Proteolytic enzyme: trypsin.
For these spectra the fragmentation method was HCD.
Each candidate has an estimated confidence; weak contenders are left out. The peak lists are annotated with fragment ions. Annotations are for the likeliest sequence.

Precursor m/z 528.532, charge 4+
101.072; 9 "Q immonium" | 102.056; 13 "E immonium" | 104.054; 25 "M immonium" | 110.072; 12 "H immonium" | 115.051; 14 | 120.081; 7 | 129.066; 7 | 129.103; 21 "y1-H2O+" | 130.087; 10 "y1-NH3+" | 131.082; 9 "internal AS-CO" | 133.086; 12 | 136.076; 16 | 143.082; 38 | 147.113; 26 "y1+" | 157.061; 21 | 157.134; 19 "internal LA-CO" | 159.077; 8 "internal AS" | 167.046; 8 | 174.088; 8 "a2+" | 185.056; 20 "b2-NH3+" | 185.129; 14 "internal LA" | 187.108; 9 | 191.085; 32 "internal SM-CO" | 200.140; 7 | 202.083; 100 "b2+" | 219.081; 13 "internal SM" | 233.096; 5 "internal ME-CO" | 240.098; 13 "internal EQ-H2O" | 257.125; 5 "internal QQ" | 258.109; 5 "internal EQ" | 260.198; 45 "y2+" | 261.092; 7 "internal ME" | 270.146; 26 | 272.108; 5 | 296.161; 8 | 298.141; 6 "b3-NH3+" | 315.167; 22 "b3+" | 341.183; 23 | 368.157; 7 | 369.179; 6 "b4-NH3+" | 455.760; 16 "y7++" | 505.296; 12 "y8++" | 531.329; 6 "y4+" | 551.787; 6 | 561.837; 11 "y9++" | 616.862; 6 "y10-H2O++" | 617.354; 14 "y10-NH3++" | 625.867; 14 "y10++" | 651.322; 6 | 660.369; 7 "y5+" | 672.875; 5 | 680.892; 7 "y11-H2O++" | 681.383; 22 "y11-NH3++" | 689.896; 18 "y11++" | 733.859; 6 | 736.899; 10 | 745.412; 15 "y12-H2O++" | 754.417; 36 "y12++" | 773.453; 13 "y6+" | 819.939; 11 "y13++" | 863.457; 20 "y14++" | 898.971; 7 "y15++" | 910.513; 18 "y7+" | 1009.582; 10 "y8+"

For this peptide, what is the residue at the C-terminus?
Lysine (K)

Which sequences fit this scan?
SNLASMEQQIVHLERDIK, 99%

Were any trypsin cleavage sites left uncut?
1 missed, following R15.